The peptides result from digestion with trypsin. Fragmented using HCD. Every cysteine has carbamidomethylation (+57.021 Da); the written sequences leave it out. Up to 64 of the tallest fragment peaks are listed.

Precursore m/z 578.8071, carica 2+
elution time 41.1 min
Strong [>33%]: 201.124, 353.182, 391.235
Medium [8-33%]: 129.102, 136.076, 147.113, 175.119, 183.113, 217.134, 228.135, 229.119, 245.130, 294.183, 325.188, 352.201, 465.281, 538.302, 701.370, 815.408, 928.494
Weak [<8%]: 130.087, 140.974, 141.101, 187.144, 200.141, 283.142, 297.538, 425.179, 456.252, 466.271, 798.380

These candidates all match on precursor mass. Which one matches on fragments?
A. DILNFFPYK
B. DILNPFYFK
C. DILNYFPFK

Answer: C
The number of matched b and y ions is 6 for A, 7 for B and 9 for C.

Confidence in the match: confident
Fragment assignments: y1-H2O+ = 129.102; y1-NH3+ = 130.087; Y immonium = 136.076; y1+ = 147.113; internal-LN-CO = 200.141; a2+ = 201.124; internal-FP-CO = 217.134; internal-LN = 228.135; b2+ = 229.119; internal-FP = 245.130; y2+ = 294.183; y3+ = 391.235; b4+ = 456.252; y4+ = 538.302; y5+ = 701.370; y6-NH3+ = 798.380; y6+ = 815.408; y7+ = 928.494